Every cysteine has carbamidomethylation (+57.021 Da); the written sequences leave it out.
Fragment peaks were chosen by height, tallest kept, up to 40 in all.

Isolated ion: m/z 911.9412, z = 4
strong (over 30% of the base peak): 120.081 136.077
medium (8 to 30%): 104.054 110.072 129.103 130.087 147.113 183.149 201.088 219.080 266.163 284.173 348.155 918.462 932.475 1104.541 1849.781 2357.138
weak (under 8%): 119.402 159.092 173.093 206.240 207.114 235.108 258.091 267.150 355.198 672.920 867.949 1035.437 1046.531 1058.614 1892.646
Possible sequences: {"MSGSPSGLCTGLAADDTNKLLYAAFGQGDTFTIHK": "60%"}
Observed mass: 3643.736 Da
Matched peaks:
imm M: 104.054
imm H: 110.072
imm F: 120.081
y1-H2O: 129.103
y1-NH3: 130.087
imm Y: 136.077
y1: 147.113
int YA-CO: 207.114
b2: 219.080
int YA: 235.108
b3-H2O: 258.091
y2-H2O: 266.163
y2-NH3: 267.150
y2: 284.173
int PSGL: 355.198
y8: 918.462
b11: 1035.437
y9: 1046.531

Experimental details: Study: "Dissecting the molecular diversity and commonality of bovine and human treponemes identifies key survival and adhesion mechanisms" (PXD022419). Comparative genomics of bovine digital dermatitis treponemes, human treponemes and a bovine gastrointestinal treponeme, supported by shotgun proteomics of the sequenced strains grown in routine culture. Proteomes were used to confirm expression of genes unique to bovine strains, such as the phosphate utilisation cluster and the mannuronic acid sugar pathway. Recorded for this sample: material: cell pellet. The sample was digested using trypsin. The mass spectrometer used for acquisition was Q Exactive.